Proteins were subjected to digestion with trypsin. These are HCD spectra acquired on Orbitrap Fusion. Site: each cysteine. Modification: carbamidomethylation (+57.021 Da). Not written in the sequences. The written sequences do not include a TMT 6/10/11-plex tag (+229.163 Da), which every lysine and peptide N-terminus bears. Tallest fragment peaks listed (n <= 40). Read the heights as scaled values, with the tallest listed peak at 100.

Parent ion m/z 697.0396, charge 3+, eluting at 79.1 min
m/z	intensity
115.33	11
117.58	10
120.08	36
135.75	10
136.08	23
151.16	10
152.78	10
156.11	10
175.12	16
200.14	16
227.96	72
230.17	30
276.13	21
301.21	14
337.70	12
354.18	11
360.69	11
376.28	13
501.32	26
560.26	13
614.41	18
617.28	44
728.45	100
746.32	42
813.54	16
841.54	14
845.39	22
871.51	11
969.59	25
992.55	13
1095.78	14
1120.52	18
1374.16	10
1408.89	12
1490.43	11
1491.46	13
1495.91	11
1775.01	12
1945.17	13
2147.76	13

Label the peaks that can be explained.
{"175.12": "y1", "560.26": "y4", "617.28": "y5", "746.32": "y6", "845.39": "y7", "1120.52": "y9", "301.21": "b1", "501.32": "b3", "614.41": "b4", "728.45": "b6", "841.54": "b7", "969.59": "b8", "813.54": "a7", "276.13": "int. QF", "120.08": "immonium F", "230.17": "whole tag"}

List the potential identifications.
ALSIGGIQFQVEGPCQR [99%]

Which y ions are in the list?
y1, y4, y5, y6, y7 and y9.

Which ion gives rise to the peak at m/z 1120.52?
m/z 1120.52, ion y9, the last 9 residues (FQVEGPCQR), charge 1+.

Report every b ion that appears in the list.
b1, b3, b4, b6, b7 and b8.